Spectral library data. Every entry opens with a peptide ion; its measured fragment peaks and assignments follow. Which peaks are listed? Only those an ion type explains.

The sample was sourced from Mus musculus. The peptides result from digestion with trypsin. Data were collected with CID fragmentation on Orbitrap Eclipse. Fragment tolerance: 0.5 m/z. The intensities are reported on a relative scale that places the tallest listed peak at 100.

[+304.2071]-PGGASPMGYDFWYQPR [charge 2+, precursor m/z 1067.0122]
400.28  3 <y3+> | 459.31  10 <b2+> | 516.31  10 <b3+> | 559.26  7 <a4+>
563.35  5 <y4+> | 587.36  30 <b4+> | 646.29  3 <a5+> | 674.30  26 <b5+>
896.55  100 <y6+> | 959.39  5 <b8+> | 1011.44  17 <y7+> | 1012.53  3 <y7+ M+1>
1058.01  5 <prec-H2O++> | 1122.60  11 <b9+> | 1214.42  8 <y9-NH3+> | 1231.54  16 <y9+>
1232.45  4 <y9+ M+1> | 1237.61  80 <b10+> | 1238.56  9 <b10+ M+1> | 1384.63  19 <b11+>
1385.61  7 <b11+ M+1> | 1459.69  84 <y11+> | 1460.85  13 <y11+ M+1> | 1546.69  37 <y12+>
1547.59  11 <y12+ M+1> | 1570.64  16 <b12+> | 1617.70  13 <y13+> | 1674.72  9 <y14+>
1675.61  3 <y14+ M+1> | 1715.78  3 <b13-H2O+> | 1731.76  10 <y15+> | 1733.67  12 <b13+>
1861.82  19 <b14+>
Match probability: 99%

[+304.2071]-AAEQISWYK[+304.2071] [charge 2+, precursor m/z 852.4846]
451.33  46 <y1+> | 614.27  39 <y2+> | 800.55  39 <y3+> | 801.44  13 <y3+ M+1>
817.49  76 <b5+> | 887.49  100 <y4+> | 904.47  32 <b6+> | 1000.47  35 <y5+>
1128.56  14 <y6+> | 1235.57  15 <b8-H2O+> | 1253.57  24 <b8+> | 1254.51  17 <b8+ M+1>
1257.81  19 <y7+> | 1328.71  28 <y8+> | 1329.59  12 <y8+ M+1>
Match probability: 99%

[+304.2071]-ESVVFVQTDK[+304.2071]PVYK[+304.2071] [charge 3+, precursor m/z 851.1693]
434.21  8 <b1+> | 451.33  33 <y1+> | 614.39  14 <y2+> | 620.34  8 <b3+>
622.07  100 <y5++> | 719.33  17 <b4+> | 729.90  14 <y7++> | 785.23  19 <y8-H2O++>
810.56  56 <y4+> | 871.51  23 <b10++> | 917.15  15 <y10++> | 965.52  23 <b6+>
969.59  14 <b12++> | 1059.93  21 <y13++> | 1309.74  48 <b9+> | 1310.76  24 <b9+ M+1>
Match probability: 99%

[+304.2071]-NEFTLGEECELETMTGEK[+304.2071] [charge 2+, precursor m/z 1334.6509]
419.41  25 <b1+> | 451.35  55 <y1+> | 452.30  9 <y1+ M+1> | 520.44  9 <a2+>
548.36  45 <b2+> | 549.43  14 <b2+ M+1> | 580.28  15 <y2+> | 637.49  83 <y3+>
638.39  17 <y3+ M+1> | 695.35  35 <b3+> | 738.39  74 <y4+> | 739.45  25 <y4+ M+1>
778.37  26 <b4-H2O+> | 796.31  75 <b4+> | 797.39  37 <b4+ M+1> | 869.39  50 <y5+>
870.41  34 <y5+ M+1> | 881.44  13 <a5+> | 891.50  24 <b5-H2O+> | 892.39  26 <b5-NH3+>
909.54  100 <b5+> | 910.53  46 <b5+ M+1> | 952.46  10 <y6-H2O+> | 966.56  34 <b6+>
967.50  16 <b6+ M+1> | 970.48  89 <y6+> | 971.42  70 <y6+ M+1> | 1081.63  15 <y7-H2O+>
1095.62  80 <b7+> | 1096.62  54 <b7+ M+1> | 1099.62  69 <y7+> | 1100.64  44 <y7+ M+1>
1194.63  10 <y8-H2O+> | 1212.64  48 <y8+> | 1213.67  46 <y8+ M+1> | 1224.63  77 <b8+>
1225.64  60 <b8+ M+1> | 1309.55  9 <b9-H2O+> | 1444.61  40 <y10+> | 1456.64  66 <b10+>
1457.67  73 <b10+ M+1> | 1552.63  13 <b11-NH3+> | 1555.60  12 <y11-H2O+> | 1556.67  20 <y11-NH3+>
1569.68  62 <b11+> | 1573.63  54 <y11+> | 1680.77  12 <b12-H2O+> | 1685.81  11 <y12-NH3+>
1698.80  61 <b12+> | 1702.79  15 <y12+> | 1741.81  10 <y13-H2O+> | 1742.76  36 <y13-NH3+>
1759.73  98 <y13+> | 1781.81  19 <b13-H2O+> | 1799.85  23 <b13+> | 1872.92  29 <y14+>
1912.86  27 <b14-H2O+> | 1913.82  35 <b14-NH3+> | 1914.68  13 <b14-NH3+ M+1> | 1931.02  17 <b14+>
1956.96  8 <y15-NH3+> | 1974.00  24 <y15+>
Match probability: 99%

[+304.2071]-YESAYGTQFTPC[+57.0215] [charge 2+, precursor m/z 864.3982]
276.17  24 <y2+> | 377.15  4 <y3+> | 524.14  3 <y4+> | 727.38  3 <a4+>
735.38  7 <y6-H2O+> | 855.48  11 <prec-H2O++> | 973.42  5 <y8+> | 974.41  2 <y8+ M+1>
1076.53  3 <b7+> | 1204.58  5 <b8+> | 1351.79  13 <b9+> | 1434.69  4 <b10-H2O+>
1452.69  100 <b10+> | 1453.77  7 <b10+ M+1>
Match probability: 99%